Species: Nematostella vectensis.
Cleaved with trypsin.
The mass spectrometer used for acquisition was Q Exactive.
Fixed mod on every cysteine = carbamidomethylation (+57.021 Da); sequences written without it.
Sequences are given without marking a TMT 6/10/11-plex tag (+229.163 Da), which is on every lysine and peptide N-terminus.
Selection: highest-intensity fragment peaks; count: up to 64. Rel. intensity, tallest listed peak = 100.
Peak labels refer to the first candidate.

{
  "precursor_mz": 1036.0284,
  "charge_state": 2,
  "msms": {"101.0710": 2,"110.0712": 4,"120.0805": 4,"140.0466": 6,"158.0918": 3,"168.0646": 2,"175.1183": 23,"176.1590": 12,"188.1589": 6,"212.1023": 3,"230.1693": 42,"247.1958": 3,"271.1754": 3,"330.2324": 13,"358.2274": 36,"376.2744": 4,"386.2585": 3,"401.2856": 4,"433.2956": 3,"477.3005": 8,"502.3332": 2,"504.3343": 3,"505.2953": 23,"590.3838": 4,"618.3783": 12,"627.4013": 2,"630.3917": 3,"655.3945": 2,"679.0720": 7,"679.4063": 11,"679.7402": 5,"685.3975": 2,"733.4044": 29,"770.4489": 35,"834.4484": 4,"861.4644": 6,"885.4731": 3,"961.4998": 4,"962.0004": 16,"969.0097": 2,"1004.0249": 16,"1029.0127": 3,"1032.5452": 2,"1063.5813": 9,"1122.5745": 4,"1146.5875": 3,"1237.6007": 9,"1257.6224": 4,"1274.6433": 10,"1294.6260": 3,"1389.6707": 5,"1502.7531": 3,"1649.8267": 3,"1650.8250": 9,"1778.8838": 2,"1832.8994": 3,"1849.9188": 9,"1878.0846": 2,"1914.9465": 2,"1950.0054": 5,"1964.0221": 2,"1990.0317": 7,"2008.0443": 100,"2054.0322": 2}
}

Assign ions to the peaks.
whole tag = 230.1693, b1 = 358.2274, y7-CH4SO = 770.4489, b4 = 733.4044, y1 = 175.1183, b2 = 505.2953, prec-CH4SO++ = 1004.0249, a1 = 330.2324, b3 = 618.3783, y11-CH4SO = 1274.6433, b8 = 1237.6007, a2 = 477.3005, b5 = 861.4644, y12-CH4SO = 1389.6707, y3 = 401.2856, b7 = 1122.5745, y7 = 834.4484, immonium F = 120.0805, a3 = 590.3838, y14-CH4SO = 1649.8267, y5 = 630.3917, y10-CH4SO = 1146.5875, y2-NH3 = 271.1754, b9 = 1294.6260, y8-CH4SO = 885.4731, y13-CH4SO = 1502.7531, y1-NH3 = 158.0918, y9-CH4SO = 1032.5452, immonium Q = 101.0710, y4 = 502.3332

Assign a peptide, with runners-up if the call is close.
1) QFIDQNFDGM[Oxidation]QTLIR, 99%

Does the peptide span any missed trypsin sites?
No, none.

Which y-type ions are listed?
y1, y3, y4, y5 and y7.